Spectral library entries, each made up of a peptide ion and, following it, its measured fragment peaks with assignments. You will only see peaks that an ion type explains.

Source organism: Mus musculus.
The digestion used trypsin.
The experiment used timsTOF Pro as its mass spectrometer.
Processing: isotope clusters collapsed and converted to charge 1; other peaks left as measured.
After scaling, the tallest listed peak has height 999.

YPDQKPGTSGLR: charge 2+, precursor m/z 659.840
261.119 ... 17 <b_2>
358.140 ... 35 <b_3-H2O>
376.144 ... 22 <b_3>
435.206 ... 15 <b_8-H2O^2>
469.235 ... 62 <internal-PDQK>
486.198 ... 21 <b_4-H2O>
504.206 ... 97 <b_4>
533.300 ... 13 <y_5>
615.280 ... 28 <b_5-NH3>
632.302 ... 144 <b_5>
670.354 ... 36 <y_7-NH3>
687.377 ... 999 <y_7>
712.330 ... 16 <b_6-NH3>
815.473 ... 134 <y_8>
926.513 ... 25 <y_9-NH3>
943.526 ... 108 <y_9>
1058.559 ... 181 <y_10>
1138.575 ... 15 <y_11-NH3>
1155.609 ... 363 <y_11>
1318.673 ... 910 <precursor>
Assignment confidence: firm